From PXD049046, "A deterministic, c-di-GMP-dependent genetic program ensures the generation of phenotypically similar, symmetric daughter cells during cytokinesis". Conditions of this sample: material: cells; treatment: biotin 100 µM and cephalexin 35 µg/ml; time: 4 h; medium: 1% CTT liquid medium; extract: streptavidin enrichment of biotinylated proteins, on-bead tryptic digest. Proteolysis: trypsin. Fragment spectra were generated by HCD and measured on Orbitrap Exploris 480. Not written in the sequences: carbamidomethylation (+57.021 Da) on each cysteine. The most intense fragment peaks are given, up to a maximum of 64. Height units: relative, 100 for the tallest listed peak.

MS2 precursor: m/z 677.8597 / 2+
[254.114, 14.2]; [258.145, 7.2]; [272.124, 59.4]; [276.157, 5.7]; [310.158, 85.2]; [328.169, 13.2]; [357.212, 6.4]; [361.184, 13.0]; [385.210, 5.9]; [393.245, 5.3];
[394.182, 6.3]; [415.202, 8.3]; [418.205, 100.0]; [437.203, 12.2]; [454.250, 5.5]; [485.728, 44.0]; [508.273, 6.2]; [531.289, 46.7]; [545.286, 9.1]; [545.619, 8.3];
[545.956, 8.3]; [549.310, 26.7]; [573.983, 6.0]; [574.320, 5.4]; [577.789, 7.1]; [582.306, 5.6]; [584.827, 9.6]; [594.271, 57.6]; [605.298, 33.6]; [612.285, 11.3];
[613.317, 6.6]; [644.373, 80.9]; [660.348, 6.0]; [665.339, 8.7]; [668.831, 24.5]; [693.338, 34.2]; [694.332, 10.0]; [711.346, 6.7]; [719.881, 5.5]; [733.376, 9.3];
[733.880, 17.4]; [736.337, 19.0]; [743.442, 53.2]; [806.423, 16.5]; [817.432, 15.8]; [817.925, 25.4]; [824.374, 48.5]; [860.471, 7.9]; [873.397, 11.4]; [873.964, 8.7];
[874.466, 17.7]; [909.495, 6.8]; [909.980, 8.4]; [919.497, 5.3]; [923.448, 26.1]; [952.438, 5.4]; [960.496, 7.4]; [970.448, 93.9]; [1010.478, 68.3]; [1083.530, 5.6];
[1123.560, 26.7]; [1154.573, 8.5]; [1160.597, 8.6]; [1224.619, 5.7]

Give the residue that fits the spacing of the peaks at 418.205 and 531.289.
The step is 113.084; leucine or isoleucine (L/I) has residue mass 113.084 and matches it.

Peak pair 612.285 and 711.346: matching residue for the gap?
Subtraction gives 99.061, which matches the residue mass of valine (V) (99.068).

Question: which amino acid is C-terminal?
R, that is, arginine.

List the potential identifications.
EGAK[Biotin]VLIGGER, fairly confident

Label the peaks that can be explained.
361.184: y3, 418.205: y4, 531.289: y5, 549.310: y8^2, 582.306: int(GAK[Biotin]V), 584.827: y9^2, 594.271: b4-18, 612.285: b4, 644.373: y6, 693.338: b5-18, 711.346: b5, 743.442: y7, 806.423: b6-18

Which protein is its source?
Aldehyde dehydrogenase (BHS09_25285, A0AAE6G2X8), residues 362 to 372 (shared; other genes: 1).

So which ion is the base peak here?
m/z 418.205 is assigned as y4, that is, the last 4 residues (GGER), charge 1+.